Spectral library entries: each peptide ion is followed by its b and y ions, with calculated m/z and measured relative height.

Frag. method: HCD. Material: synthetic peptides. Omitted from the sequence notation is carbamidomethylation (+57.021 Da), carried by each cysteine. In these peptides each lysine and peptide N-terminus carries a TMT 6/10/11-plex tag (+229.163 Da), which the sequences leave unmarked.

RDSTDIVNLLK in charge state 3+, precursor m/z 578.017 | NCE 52
193.639 : 3.0 "b1(2+)"
251.153 : 11.0 "b2(2+)"
294.669 : 3.0 "b3(2+)"
345.193 : 5.0 "b4(2+)"
376.276 : 32.0 "y1"
386.271 : 5.0 "b1"
402.706 : 100.0 "b5(2+)"
459.248 : 3.0 "b6(2+)"
489.360 : 16.0 "y2"
501.298 : 2.0 "b2"
508.782 : 1.0 "b7(2+)"
602.444 : 3.0 "y3"
689.378 : 2.0 "b4"
716.487 : 2.0 "y4"
804.405 : 21.0 "b5"
917.489 : 2.0 "b6"

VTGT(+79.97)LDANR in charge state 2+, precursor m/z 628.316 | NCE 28
175.119 : 27.0 "y1"
289.162 : 7.0 "y2"
329.239 : 24.0 "b1"
360.199 : 100.0 "y3"
430.286 : 7.0 "b2"
475.226 : 12.0 "y4"
668.322 : 5.0 "b4"
896.433 : 28.0 "b6"
927.393 : 8.0 "y8"
967.470 : 3.0 "b7"
1081.513 : 5.0 "b8"

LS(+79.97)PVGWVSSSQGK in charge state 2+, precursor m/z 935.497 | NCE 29
343.254 : 44.0 "b1"
376.276 : 50.0 "y1"
433.297 : 30.0 "y2"
510.253 : 45.0 "b2"
561.356 : 11.0 "y3"
648.388 : 11.0 "y4"
706.374 : 17.0 "b4"
735.420 : 17.0 "y5"
763.395 : 8.0 "b5"
822.452 : 53.0 "y6"
921.520 : 35.0 "y7"
949.475 : 6.0 "b6"
1048.543 : 9.0 "b7"
1107.600 : 18.0 "y8"
1164.621 : 52.0 "y9"
1263.689 : 7.0 "y10"
1360.742 : 100.0 "y11"

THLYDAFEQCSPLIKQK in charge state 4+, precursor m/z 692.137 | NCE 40
234.642 : 8.0 "b2(2+)"
291.184 : 14.0 "b3(2+)"
331.218 : 9.0 "b1"
372.716 : 5.0 "b4(2+)"
376.276 : 52.0 "y1"
430.229 : 100.0 "b5(2+)"
431.300 : 17.0 "y3(2+)"
465.748 : 36.0 "b6(2+)"
468.277 : 60.0 "b2"
487.842 : 14.0 "y4(2+)"
504.334 : 21.0 "y2"
539.282 : 4.0 "b7(2+)"
544.384 : 8.0 "y5(2+)"
581.361 : 24.0 "b3"
592.910 : 46.0 "y6(2+)"
603.803 : 6.0 "b8(2+)"
636.426 : 28.0 "y7(2+)"
716.442 : 26.0 "y8(2+)"
744.424 : 10.0 "b4"
780.471 : 9.0 "y9(2+)"
797.424 : 3.0 "b16(3+)"
812.443 : 2.0 "y16(3+)"
844.992 : 7.0 "y10(2+)"
859.451 : 34.0 "b5"
861.592 : 10.0 "y3"
918.526 : 3.0 "y11(2+)"
930.488 : 18.0 "b6"
974.676 : 3.0 "y4"
1077.557 : 7.0 "b7"
1206.599 : 7.0 "b8"

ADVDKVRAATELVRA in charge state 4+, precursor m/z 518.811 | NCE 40
246.156 : 9.4 "y2"
301.207 : 12.5 "b1"
345.224 : 12.5 "y3"
414.924 : 28.1 "b7(3+)"
416.234 : 87.5 "b2"
438.603 : 6.2 "b8(3+)"
458.309 : 62.5 "y4"
462.282 : 6.2 "b9(3+)"
481.638 : 100.0 "y11(3+)"
493.791 : 15.6 "y9(2+)"
494.297 : 96.9 "b5(2+)"
495.965 : 12.5 "b10(3+)"
515.303 : 25.0 "b3"
519.981 : 3.1 "y12(3+)"
538.979 : 96.9 "b11(3+)"
543.325 : 12.5 "y10(2+)"
543.832 : 31.2 "b6(2+)"
553.003 : 46.9 "y13(3+)"
576.673 : 43.8 "b12(3+)"
587.351 : 18.8 "y5"
591.346 : 12.5 "y14(3+)"
609.696 : 21.9 "b13(3+)"
630.330 : 50.0 "b4"
688.399 : 25.0 "y6"
759.436 : 21.9 "y7"
807.964 : 15.6 "b11(2+)"
830.473 : 18.8 "y8"
864.506 : 6.2 "b12(2+)"

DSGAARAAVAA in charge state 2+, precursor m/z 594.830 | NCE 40
161.092 : 21.0 "y2"
345.197 : 41.0 "b1"
394.217 : 36.0 "b6(2+)"
429.735 : 11.0 "b7(2+)"
432.229 : 10.0 "b2"
465.254 : 28.0 "b8(2+)"
489.251 : 10.0 "b3"
514.788 : 30.0 "b9(2+)"
550.307 : 20.0 "b10(2+)"
558.336 : 4.0 "y6"
560.288 : 42.0 "b4"
629.373 : 4.0 "y7"
631.325 : 27.0 "b5"
757.432 : 13.0 "y9"
844.464 : 100.0 "y10"

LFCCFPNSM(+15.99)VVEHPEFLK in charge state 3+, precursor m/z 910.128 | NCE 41
343.254 : 42.0 "b1"
376.276 : 76.0 "y1"
431.765 : 5.0 "y5(2+)"
489.360 : 34.0 "y2"
490.323 : 24.0 "b2"
500.295 : 3.0 "y6(2+)"
636.428 : 47.0 "y3"
650.353 : 29.0 "b3"
765.471 : 20.0 "y4"
810.384 : 59.0 "b4"
862.524 : 100.0 "y5"
957.452 : 72.0 "b5"
999.582 : 5.0 "y6"
1128.625 : 2.0 "y7"
1168.548 : 9.0 "b7"
1255.580 : 6.0 "b8"

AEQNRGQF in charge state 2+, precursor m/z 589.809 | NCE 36
166.086 : 22.0 "y1"
301.207 : 54.0 "b1"
414.730 : 69.0 "b5(2+)"
430.250 : 100.0 "b2"
443.241 : 24.0 "b6(2+)"
507.267 : 50.0 "y4"
558.308 : 83.0 "b3"
621.310 : 23.0 "y5"
672.351 : 69.0 "b4"
749.369 : 57.0 "y6"
878.411 : 54.0 "y7"
885.474 : 13.0 "b6"